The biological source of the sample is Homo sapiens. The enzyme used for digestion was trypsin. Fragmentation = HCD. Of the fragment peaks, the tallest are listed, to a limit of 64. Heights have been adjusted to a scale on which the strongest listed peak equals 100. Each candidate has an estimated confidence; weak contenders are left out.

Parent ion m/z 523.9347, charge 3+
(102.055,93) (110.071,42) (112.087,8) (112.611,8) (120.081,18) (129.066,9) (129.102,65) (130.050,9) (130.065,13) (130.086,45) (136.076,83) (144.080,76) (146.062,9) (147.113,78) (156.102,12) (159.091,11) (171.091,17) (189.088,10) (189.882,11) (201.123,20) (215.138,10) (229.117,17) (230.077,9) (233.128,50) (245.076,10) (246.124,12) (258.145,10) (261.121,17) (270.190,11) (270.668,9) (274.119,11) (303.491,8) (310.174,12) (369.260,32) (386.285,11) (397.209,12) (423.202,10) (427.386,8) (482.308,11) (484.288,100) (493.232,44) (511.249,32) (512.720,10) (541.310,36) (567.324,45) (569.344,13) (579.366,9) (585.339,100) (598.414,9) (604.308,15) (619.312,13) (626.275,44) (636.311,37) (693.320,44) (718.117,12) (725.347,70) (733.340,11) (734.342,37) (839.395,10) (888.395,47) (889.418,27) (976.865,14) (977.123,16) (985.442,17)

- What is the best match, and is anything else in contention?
  RLVN[+0.9840]TPYVDNSYK
Conf.: firm
Next best: none close

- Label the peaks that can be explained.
  112.087 imm. R-NH3
129.102 y1-H2O
130.086 y1-NH3
136.076 imm. Y
147.113 y1
230.077 internal DN
233.128 internal PY-CO
261.121 internal PY
270.190 b2
310.174 y2
369.260 b3
397.209 y3
484.288 b4
493.232 y8^2
511.249 y4
567.324 b5-H2O
585.339 b5
626.275 y5
725.347 y6
888.395 y7

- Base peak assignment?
  Identity of m/z 585.339: b5 - the first 5 residues (RLVNT), charge 1+.

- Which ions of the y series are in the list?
  y1, y2, y3, y4, y5, y6, y7 and y8.